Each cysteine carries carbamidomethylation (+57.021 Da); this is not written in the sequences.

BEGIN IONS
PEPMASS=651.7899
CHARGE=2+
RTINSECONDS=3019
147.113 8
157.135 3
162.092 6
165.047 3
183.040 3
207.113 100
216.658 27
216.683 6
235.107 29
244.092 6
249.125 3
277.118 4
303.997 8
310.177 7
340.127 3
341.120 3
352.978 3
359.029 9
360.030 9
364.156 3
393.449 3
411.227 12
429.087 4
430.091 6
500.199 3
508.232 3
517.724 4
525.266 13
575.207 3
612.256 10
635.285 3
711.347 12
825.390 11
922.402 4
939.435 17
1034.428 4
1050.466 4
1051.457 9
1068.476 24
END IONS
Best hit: SFENNWNTYK 0.99
Calculated monoisotopic mass: 1301.5677 Da
Mass error: -1.9 ppm
Bond coverage: 8 of 9
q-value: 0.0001
Interpreted peaks: 147.113 -> y1 | 310.177 -> y2 | 411.227 -> y3 | 525.266 -> y4 | 711.347 -> y5 | 825.390 -> y6 | 939.435 -> y7 | 1068.476 -> y8 | 235.107 -> b2 | 922.402 -> y7-17 | 1050.466 -> y8-18 | 1051.457 -> y8-17 | 575.207 -> b5-17 | 207.113 -> a2 | 244.092 -> int(EN) | 249.125 -> int(FE-28) | 277.118 -> int(FE)

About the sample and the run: Taxon: Danio rerio. Outer segments isolated from dissected retinae, sucrose gradient enrichment, iST kit digestion (trypsin), iRT spike-in; nanoLC C18 (M-Class) on Q Exactive HF-X, DDA top20 HCD, label-free quantification. The sample: material: photoreceptor outer segments (retina); genotype: bbs1 knockout; time: adult, 5 months; extract: sucrose gradient enriched outer segments. Peptides were generated by digestion with trypsin. The method of fragmentation was HCD.